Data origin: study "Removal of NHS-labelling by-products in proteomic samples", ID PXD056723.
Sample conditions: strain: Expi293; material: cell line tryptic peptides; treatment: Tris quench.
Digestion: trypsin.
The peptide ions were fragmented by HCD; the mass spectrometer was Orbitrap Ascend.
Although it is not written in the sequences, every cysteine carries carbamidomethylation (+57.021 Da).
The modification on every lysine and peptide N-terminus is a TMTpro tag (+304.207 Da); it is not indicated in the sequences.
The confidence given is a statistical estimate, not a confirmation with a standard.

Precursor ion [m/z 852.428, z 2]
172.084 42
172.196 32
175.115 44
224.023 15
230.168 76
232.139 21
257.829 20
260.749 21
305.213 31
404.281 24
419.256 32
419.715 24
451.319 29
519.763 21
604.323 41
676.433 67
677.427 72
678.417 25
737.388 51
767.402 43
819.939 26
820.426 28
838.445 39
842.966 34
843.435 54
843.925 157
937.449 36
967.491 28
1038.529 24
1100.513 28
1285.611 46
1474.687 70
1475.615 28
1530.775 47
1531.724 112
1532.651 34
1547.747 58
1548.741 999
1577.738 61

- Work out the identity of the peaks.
  y2 at 232.139, y7 at 737.388, y12 at 1285.611, b1 at 419.256, b4 at 767.402, b5 at 838.445, b6 at 967.491, b7 at 1038.529, b5-H2O at 820.426, prec-H2O^2 at 843.435, prec-NH3^2 at 843.925, tag ion at 305.213

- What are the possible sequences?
    NGQYAEASALYGR (confidence 0.99)

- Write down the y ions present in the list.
  y2, y7 and y12.

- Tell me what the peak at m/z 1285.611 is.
  It is y12 at m/z 1285.611: the last 12 residues (GQYAEASALYGR), charge 1+.

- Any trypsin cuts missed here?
  Missed cleavages: none.

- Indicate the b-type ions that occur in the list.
  b1, b4, b5, b6 and b7.